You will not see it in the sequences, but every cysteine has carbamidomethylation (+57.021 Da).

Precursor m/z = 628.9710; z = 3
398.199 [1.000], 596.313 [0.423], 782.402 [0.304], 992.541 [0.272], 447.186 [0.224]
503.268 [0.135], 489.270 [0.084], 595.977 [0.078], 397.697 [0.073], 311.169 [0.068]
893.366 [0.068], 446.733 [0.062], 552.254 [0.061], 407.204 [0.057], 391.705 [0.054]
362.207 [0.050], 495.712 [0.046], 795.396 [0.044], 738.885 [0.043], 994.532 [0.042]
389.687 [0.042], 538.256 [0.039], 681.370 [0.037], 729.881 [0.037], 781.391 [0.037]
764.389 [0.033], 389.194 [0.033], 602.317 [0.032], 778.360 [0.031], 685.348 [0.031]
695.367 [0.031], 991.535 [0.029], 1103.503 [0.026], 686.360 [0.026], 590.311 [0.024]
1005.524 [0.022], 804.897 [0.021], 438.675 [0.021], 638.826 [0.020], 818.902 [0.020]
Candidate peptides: {"R(+6)NS(ph)R(+6)DGDPLPSSLSCK(+4)": 0.99}
Molecular formula: C59[13C]12H118[2H]4N25O30PS; Theoretical neutral mass: 1883.8901 Da; Precursor error: +0.5 ppm; Cleavages seen: 6 of 15; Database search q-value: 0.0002; Source protein: Diphosphomevalonate decarboxylase (MVD, P53602); Taxon: Homo sapiens; Measured neutral mass: 1883.891 Da; Order not shown by the fragments: R1-D7, S11-L13, C15-K16
Assigned peaks: y2 = 311.169, y7++ = 391.705, y3 = 398.199, b7-NH3++ = 438.675, b7++ = 447.186, b8++ = 495.712, b9-H3PO4++ = 503.268, b9++ = 552.254, precursor-H3PO4+++ = 596.313, b12-H3PO4++ = 638.826, y6 = 685.348, b13-H3PO4++ = 695.367, b14-H3PO4++ = 738.885, y7-H2O = 764.389, y7 = 782.402, b7-H3PO4 = 795.396, b15-H3PO4++ = 818.902, b7 = 893.366, y9 = 992.541, b9-H3PO4 = 1005.524, b9 = 1103.503

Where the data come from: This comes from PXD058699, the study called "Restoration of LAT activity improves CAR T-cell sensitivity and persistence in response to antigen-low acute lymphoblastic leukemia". Sample organism: Homo sapiens. Recorded for this sample: strain: Jurkat (CD22BBz CAR clone) co-incubated with NALM6; material: cells; time: 15 min co-incubation; extract: phosphopeptides (TiO2 and Fe-NTA enrichment); fraction: high pH fraction 6. Enzymatic digestion was performed using trypsin. Instrument = Q Exactive HF-X; fragmentation = HCD.